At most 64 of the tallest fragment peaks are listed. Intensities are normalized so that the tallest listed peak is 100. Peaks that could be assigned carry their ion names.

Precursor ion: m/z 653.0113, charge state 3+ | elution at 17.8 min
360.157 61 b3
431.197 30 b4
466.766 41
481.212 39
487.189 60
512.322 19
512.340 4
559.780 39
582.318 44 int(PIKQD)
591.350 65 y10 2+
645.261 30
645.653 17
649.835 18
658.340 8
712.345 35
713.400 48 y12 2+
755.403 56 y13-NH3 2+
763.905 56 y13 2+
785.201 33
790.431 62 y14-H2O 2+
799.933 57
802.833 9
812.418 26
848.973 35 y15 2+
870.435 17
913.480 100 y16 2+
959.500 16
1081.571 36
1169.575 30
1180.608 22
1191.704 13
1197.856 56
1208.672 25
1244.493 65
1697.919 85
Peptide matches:
1) MEVATDEPRTPIKQDVK (prob. 90%)
Mods: none
Chemical formula: C83H141N23O29S
Mass error: +6.9 ppm
Cleavages seen: 6 of 16
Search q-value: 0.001
Source protein: Soluble inorganic pyrophosphatase 1, chloroplastic (ppa1, Q93Y52)
Protein's organism: Chlamydomonas reinhardtii
Residues whose order the peaks leave open: D6-E7, P8-K17

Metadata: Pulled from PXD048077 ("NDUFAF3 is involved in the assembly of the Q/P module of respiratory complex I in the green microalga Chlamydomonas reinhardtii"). Source species: Chlamydomonas reinhardtii. The study asks how mitochondrial complex I, including the ferredoxin bridge and carbonic anhydrase domain, is assembled in Chlamydomonas reinhardtii, focusing on the assembly factor NDUFAF3. Mitochondria from a strain with C-terminally 3xFLAG-tagged NDUFAF3 were used for anti-FLAG immunoprecipitations, compared with wild-type mitochondria. Protein G immunoprecipitations with or without TYKY antibodies were also run, and interacting proteins were identified by mass spectrometry. Purified mitochondria lysed in DDM/Triton buffer; FLAG or Protein G (anti-TYKY) immunoprecipitation; eluates reduced, alkylated, trypsin digested; nanoElute 2 on Aurora C18 column, 70 min gradient, TIMS-TOF Pro 2, DDA. Sample conditions: material: purified mitochondria; extract: immunoprecipitation eluate. Cleaved with trypsin. Instrument = Q Exactive.